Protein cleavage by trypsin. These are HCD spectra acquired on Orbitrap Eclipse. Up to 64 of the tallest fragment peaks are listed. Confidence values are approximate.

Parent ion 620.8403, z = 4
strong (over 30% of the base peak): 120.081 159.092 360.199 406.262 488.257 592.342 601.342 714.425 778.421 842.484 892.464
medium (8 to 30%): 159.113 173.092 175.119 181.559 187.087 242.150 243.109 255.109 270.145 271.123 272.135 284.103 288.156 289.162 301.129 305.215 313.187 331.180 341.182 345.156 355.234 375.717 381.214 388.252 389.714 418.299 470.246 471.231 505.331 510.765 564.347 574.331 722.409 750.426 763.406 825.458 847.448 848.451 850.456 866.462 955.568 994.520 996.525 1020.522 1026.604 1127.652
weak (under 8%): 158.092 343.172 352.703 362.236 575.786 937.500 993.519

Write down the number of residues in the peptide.
18 residues.

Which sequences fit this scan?
(tmtpro)-TWWNQFSVTALQLLQANR (prob. 0.99)

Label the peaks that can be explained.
{"y1": 175.119, "y2": 289.162, "y3": 360.199, "y4": 488.257, "y5": 601.342, "y6": 714.425, "y7": 842.484, "y8": 955.568, "y9": 1026.604, "y10": 1127.652, "b1": 406.262, "b2": 592.342, "b3": 778.421, "b4": 892.464, "b5": 1020.522, "y1-NH3": 158.092, "y2-NH3": 272.135, "y3-NH3": 343.172, "y4-H2O": 470.246, "y4-NH3": 471.231, "y7-NH3": 825.458, "b2-H2O": 574.331, "a2": 564.347, "a3": 750.426, "internal-TA": 173.092, "internal-LQ": 242.150, "internal-NQ": 243.109, "internal-SVT-H2O": 270.145, "internal-SVT": 288.156, "internal-WN": 301.129, "internal-ALQ": 313.187, "internal-LQL": 355.234, "imm(F)": 120.081, "imm(W)": 159.092, "cleaved tag": 305.215}